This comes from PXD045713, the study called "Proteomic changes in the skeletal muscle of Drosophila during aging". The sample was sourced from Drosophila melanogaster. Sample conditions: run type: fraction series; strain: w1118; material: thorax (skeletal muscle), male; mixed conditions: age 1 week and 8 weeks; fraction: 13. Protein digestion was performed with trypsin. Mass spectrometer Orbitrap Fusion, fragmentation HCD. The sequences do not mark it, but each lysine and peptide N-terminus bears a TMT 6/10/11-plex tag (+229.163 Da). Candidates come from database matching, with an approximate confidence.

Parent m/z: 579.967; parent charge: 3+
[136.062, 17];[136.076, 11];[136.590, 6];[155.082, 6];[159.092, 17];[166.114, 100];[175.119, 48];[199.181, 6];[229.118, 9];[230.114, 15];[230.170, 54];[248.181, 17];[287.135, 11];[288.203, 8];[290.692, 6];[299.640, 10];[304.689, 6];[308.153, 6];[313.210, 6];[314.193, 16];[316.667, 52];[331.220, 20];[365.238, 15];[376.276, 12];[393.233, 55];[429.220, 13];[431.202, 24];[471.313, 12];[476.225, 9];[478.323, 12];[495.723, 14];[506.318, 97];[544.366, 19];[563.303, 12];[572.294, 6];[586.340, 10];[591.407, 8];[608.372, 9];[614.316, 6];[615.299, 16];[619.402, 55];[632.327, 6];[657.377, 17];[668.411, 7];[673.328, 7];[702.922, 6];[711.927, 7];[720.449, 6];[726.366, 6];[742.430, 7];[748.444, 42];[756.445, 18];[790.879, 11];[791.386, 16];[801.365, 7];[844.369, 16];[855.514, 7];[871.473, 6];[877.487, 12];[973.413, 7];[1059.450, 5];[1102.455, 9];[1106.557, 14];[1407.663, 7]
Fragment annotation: 175.12 -> y1 +R | 331.22 -> y2 +R | 166.11 -> y2 2+ | 632.33 -> y4 +WD | 316.67 -> y4 2+ | 431.20 -> y7 2+ +GGD | 495.72 -> y8 2+ +E | 673.33 -> y11 2+ +LIE | 393.23 -> b1 +Y | 506.32 -> b2 +L | 619.40 -> b3 +I | 748.44 -> b4 +E | 877.49 -> b5 +E | 1106.56 -> b8 +GGD | 1407.66 -> b10 +WD | 313.21 -> y2-H2O | 314.19 -> y2-NH3 | 429.22 -> y3-NH3 | 614.32 -> y4-H2O | 615.30 -> y4-NH3 | 308.15 -> y4-NH3 2+ | 844.37 -> y7-NH3 | 973.41 -> y8-NH3 | 1102.46 -> y9-NH3 | 365.24 -> a1 | 478.32 -> a2 | 591.41 -> a3 | 720.45 -> a4 | 136.08 -> immonium Y | 159.09 -> immonium W | 230.17 -> intact tag
Shortlist:
#1 YLIEEGGDWDRR [highly likely, 90%]
PTMs: only the fixed ones
Calculated monoisotopic mass: 1736.8685 Da
Intensity explained: 70%
Cleavages seen: 8 of 11
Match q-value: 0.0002
Taxon: Drosophila melanogaster
Stretches of unproven order: G6-D8, W9-D10